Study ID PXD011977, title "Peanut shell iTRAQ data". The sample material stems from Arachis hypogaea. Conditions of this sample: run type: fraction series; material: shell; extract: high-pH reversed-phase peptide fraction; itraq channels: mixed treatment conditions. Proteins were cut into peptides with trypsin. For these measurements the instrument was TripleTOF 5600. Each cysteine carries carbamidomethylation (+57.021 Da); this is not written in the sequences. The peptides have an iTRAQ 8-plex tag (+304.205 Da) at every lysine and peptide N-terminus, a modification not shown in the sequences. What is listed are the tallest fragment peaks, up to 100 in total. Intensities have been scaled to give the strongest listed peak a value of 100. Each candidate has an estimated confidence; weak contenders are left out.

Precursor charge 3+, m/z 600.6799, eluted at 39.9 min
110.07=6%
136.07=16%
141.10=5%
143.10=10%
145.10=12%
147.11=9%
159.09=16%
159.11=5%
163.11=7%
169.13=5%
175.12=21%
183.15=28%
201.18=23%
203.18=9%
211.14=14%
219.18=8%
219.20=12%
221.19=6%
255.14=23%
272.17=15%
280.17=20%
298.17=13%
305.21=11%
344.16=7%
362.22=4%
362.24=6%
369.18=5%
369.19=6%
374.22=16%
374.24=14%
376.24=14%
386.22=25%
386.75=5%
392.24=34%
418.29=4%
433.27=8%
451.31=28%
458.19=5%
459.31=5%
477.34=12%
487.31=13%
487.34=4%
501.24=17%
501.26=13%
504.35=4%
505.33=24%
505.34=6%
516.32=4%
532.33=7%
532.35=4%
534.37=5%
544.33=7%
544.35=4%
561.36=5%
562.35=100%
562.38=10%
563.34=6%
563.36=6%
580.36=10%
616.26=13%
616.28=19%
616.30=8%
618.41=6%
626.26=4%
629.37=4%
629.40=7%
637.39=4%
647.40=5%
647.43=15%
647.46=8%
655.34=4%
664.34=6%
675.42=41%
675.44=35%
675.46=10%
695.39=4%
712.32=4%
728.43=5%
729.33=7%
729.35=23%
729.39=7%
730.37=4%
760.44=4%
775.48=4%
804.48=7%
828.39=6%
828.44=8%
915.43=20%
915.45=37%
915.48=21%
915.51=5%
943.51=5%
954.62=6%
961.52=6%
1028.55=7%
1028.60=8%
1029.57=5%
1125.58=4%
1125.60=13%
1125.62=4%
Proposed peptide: SLGIPLSVLDDNPR
Chance of being right: 0.99
Modified residues: only the fixed ones | Precursor error: +4.6 ppm | Explained intensity: 41% | Bond coverage: 13 of 13 | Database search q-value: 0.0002 | Order not fixed by the main ion series: none
Labelled peaks:
  175.12 y1
  255.14 y2-NH3
  272.17 y2
  280.17 internal PLS-H2O
  298.17 internal PLS
  369.19 y3-NH3
  386.22 y3
  392.24 b1
  477.34 a2
  487.31 b2-H2O
  501.24 y4
  505.33 b2
  562.35 b3
  616.28 y5
  675.44 b4
  712.32 y6-NH3
  729.35 y6
  828.44 y7
  915.45 y8
  1028.55 y9
  1125.60 y10